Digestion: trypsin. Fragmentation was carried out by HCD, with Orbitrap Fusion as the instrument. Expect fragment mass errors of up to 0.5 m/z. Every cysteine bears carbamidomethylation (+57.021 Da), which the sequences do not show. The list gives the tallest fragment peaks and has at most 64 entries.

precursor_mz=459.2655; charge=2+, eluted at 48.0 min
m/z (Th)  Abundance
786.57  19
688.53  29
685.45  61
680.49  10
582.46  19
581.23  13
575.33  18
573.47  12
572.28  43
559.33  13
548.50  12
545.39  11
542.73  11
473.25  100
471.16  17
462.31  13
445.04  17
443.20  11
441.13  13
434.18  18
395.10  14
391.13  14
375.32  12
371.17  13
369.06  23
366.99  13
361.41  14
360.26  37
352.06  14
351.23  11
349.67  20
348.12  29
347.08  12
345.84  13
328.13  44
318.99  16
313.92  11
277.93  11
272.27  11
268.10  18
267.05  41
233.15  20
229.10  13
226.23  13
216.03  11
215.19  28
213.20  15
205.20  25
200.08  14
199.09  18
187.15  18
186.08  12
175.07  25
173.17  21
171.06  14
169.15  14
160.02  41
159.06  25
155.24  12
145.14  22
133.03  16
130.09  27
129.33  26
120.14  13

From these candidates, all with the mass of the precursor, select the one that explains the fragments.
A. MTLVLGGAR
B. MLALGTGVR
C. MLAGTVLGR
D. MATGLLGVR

MTLVLGGAR, candidate A. Matched b and y ions per candidate: 9 for A, 2 for B, 4 for C and 3 for D.

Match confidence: 0.99
Matched peaks: 175.07 y1 | 360.26 y4 | 473.25 y5 | 572.28 y6 | 685.45 y7 | 786.57 y8 | 233.15 b2 | 215.19 b2-H2O | 328.13 b3-H2O | 205.20 a2 | 573.47 y6 iso1